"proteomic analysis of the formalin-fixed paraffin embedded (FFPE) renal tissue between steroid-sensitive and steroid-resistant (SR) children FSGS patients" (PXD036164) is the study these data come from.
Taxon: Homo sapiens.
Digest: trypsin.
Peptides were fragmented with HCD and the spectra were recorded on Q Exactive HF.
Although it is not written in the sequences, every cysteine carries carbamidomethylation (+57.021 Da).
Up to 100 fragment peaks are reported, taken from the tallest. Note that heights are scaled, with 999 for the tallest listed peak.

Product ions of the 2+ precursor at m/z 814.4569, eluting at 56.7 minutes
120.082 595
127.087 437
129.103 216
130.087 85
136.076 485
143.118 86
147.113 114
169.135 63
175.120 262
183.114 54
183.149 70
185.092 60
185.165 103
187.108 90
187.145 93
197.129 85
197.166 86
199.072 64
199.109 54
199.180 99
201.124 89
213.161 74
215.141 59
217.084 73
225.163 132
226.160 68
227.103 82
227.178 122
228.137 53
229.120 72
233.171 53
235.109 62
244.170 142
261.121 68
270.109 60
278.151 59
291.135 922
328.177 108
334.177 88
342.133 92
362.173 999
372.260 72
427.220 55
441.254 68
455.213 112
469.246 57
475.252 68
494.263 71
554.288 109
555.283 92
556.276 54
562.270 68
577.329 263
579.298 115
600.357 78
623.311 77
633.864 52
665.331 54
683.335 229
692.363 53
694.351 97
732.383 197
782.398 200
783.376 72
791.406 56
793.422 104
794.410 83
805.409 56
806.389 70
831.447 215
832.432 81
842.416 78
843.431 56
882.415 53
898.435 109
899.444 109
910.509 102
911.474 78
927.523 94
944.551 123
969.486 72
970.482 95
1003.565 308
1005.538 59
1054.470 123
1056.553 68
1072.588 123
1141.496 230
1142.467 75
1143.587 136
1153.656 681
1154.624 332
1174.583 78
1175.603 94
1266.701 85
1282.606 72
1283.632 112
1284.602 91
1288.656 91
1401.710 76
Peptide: (fo)-VYALPEDLVEVKPK
Confidence: speculative, 35%
Competing matches: none
Fragment ions:
m/z 147.113: y1
m/z 244.170: y2
m/z 372.260: y3
m/z 1153.656: y10
m/z 577.329: y10²⁺
m/z 633.864: y11²⁺
m/z 291.135: b2
m/z 362.173: b3
m/z 475.252: b4
m/z 129.103: y1-H2O
m/z 130.087: y1-NH3
m/z 910.509: y8-NH3
m/z 554.288: b5-H2O
m/z 683.335: b6-H2O
m/z 732.383: b13-H2O²⁺
m/z 334.177: a3
m/z 342.133: internal PED
m/z 455.213: internal LPED
m/z 136.076: Y immonium